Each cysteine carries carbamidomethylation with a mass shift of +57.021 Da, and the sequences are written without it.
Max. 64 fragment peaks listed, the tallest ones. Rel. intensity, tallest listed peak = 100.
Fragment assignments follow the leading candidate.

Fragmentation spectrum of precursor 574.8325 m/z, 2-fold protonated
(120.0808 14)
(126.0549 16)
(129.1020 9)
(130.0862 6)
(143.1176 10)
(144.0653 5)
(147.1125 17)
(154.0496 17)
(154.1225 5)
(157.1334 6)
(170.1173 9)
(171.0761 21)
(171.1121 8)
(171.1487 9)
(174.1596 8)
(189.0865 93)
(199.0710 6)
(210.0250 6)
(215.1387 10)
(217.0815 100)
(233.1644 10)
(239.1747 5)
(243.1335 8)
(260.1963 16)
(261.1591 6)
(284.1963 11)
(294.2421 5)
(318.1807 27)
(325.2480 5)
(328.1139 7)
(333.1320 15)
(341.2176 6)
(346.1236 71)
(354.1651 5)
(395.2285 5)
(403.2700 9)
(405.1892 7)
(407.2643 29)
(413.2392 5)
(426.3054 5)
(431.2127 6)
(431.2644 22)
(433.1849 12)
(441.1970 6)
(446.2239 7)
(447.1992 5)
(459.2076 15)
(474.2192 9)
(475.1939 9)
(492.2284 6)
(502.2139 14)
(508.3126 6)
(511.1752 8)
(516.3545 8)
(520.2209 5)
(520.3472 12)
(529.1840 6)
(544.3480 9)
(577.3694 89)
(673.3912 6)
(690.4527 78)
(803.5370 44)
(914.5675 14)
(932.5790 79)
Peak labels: 147.1125 y1 +K; 260.1963 y2 +I; 407.2643 y3 +F; 520.3472 y4 +L; 577.3694 y5 +G; 690.4527 y6 +L; 803.5370 y7 +L; 932.5790 y8 +E; 217.0815 b2 +SE; 346.1236 b3 +E; 459.2076 b4 +L; 129.1020 y1-H2O; 130.0862 y1-NH3; 914.5675 y8-H2O; 199.0710 b2-H2O; 328.1139 b3-H2O; 441.1970 b4-H2O; 189.0865 a2; 431.2127 a4; 143.1176 LG-CO internal; 171.1121 LG internal; 215.1387 EL-CO internal; 233.1644 LF-CO internal; 243.1335 EL internal; 261.1591 LF internal; 284.1963 LLG internal; 318.1807 GLF internal; 413.2392 ELLG internal; 431.2644 LGLF internal; 120.0808 F immonium
Likeliest peptide: SEELLGLFIK
How sure: very high, 99%
Mods: none
Formula: C54H89N11O16
Calculated mass: 1147.6489 Da
Error: +1.4 ppm
Matched intensity: 75%
Bonds covered: 8 of 9
Precursor neutral mass: 1147.650 Da
Order not shown by the fragments: S1-E2

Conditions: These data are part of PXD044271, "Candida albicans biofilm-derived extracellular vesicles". Biological source: Candida albicans. Sample details: strain: SC5314; material: biofilm-derived extracellular vesicles; medium: RPMI 1640 with HEPES; time: 48 h biofilm growth. Enzyme: trypsin. Instrument of acquisition: Q Exactive HF.